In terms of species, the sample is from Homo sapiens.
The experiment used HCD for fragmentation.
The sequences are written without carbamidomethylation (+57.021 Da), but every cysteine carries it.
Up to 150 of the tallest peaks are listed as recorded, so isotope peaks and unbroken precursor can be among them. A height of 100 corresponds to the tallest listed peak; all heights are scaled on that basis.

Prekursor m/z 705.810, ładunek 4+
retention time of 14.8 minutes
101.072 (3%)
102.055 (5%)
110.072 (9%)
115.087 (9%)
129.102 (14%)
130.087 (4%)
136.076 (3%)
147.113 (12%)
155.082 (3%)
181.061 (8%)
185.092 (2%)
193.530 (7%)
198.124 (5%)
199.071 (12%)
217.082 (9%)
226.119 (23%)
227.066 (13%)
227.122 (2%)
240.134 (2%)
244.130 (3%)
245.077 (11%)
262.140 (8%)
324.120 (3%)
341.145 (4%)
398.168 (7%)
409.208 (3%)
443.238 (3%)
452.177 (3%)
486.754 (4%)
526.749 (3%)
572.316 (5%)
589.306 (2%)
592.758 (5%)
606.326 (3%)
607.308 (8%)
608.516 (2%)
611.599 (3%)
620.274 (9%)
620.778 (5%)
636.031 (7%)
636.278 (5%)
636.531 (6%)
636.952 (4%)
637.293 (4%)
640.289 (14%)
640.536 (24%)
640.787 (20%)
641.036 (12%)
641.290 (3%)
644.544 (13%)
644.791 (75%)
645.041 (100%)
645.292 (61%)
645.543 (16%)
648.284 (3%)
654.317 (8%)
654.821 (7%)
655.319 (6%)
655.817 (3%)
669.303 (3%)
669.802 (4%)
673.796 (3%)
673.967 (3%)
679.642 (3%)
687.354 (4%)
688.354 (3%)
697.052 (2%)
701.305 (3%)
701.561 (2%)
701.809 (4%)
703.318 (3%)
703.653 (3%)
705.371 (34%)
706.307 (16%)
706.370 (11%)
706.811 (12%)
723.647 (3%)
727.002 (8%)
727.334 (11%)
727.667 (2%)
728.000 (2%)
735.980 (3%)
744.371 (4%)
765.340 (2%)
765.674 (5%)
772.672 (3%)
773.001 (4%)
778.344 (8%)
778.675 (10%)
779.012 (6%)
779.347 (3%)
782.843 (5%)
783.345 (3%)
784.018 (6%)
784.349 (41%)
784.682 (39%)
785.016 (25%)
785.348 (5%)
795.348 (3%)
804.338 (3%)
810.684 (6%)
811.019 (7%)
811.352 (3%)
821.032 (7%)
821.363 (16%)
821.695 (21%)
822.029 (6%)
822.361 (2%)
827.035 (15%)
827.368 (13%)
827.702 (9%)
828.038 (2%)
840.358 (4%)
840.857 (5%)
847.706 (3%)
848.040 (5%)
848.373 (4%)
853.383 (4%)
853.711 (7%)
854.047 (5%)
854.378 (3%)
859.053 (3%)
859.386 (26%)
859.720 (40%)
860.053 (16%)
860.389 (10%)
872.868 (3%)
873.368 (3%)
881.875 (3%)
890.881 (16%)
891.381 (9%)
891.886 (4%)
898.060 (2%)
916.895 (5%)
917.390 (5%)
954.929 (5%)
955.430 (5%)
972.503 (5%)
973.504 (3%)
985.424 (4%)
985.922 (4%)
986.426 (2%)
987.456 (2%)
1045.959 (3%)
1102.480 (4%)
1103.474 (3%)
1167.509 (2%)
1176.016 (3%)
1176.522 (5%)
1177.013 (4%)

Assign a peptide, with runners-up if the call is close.
1) EDPQGDAAQKTDTSHHDQDHPTFN[Deamidated]K (high)

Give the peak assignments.
imm. Q = 101.072 | a1+ = 102.055 | imm. H = 110.072 | y1-H2O+ = 129.102 | y1-NH3+ = 130.087 | y1+ = 147.113 | a2+ = 217.082 | b2-H2O+ = 227.066 | y2-H2O+ = 244.130 | b2+ = 245.077 | y2+ = 262.140 | b3-H2O+ = 324.120 | internal DPQ = 341.145 | internal DPQG = 398.168 | y3+ = 409.208 | b4-H2O+ = 452.177 | y5+ = 607.308 | y10++ = 620.274 | y10++ iso1 = 620.778 | y16+++ = 636.952 | y23++++ = 644.791 | y23++++ iso1 = 645.041 | y23++++ iso2 = 645.292 | y23++++ iso3 = 645.543 | y17+++ = 679.642 | parent-H2O++++ = 701.305 | parent-H2O++++ iso1 = 701.561 | parent-H2O++++ iso2 = 701.809 | y18+++ = 703.318 | y18+++ iso1 = 703.653 | y19+++ = 727.002 | y19+++ iso1 = 727.334 | y19+++ iso2 = 727.667 | y19+++ iso3 = 728.000 | y6+ = 744.371 | y20+++ = 765.340 | y13++ = 782.843 | y13++ iso1 = 783.345 | y21+++ = 784.349 | y21+++ iso1 = 784.682 | y21+++ iso2 = 785.016 | y21+++ iso3 = 785.348 | y22+++ = 827.035 | y22+++ iso1 = 827.368 | y22+++ iso2 = 827.702 | y22+++ iso3 = 828.038 | y14++ = 840.358 | y14++ iso1 = 840.857 | y15-H2O++ = 881.875 | y15++ = 890.881 | y15++ iso1 = 891.381 | y15++ iso2 = 891.886 | y16++ = 954.929 | y16++ iso1 = 955.430 | y8+ = 987.456 | y18-NH3++ = 1045.959 | y9+ = 1102.480 | y9+ iso1 = 1103.474 | y21-NH3++ = 1167.509 | y21++ = 1176.016 | y21++ iso1 = 1176.522 | y21++ iso2 = 1177.013